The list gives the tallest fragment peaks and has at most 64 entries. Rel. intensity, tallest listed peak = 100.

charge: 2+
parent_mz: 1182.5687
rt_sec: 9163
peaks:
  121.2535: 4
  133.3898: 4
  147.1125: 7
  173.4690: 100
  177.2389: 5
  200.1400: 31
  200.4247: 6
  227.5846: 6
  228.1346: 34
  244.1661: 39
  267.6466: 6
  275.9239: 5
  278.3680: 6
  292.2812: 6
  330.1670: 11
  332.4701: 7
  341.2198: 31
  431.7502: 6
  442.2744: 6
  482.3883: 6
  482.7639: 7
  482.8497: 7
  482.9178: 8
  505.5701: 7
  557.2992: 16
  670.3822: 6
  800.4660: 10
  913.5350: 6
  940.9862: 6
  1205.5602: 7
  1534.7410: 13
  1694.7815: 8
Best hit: NLITDIC[Carboxymethyl]TEQC[Carboxymethyl]TLSDQLLPK
Assignment confidence: strong
PTMs: carboxymethylation on C7 and carboxymethylation on C11; Theoretical neutral mass: 2363.1236 Da; Explained intensity: 48%; Bond coverage: 9 of 19; Organism: Homo sapiens; Observed mass: 2363.123 Da; Residues the ladder does not order: N1-L2, C7-T12, S14-L18
Peak identities:
y1: 147.1125
a2: 200.1400
b2: 228.1346
y2: 244.1661
internal ITD: 330.1670
b3: 341.2198
b4: 442.2744
b5: 557.2992
b6: 670.3822
y7: 800.4660
y8: 913.5350
y14: 1694.7815

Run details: Sample: Homo sapiens. Experimental condition: material: immortalized podocytes, streptavidin pulldown; treatment: BioID bait Rac1; genotype: nucleotide-free mutant. Proteins were digested with trypsin. Tandem mass spectra were obtained on Orbitrap Fusion.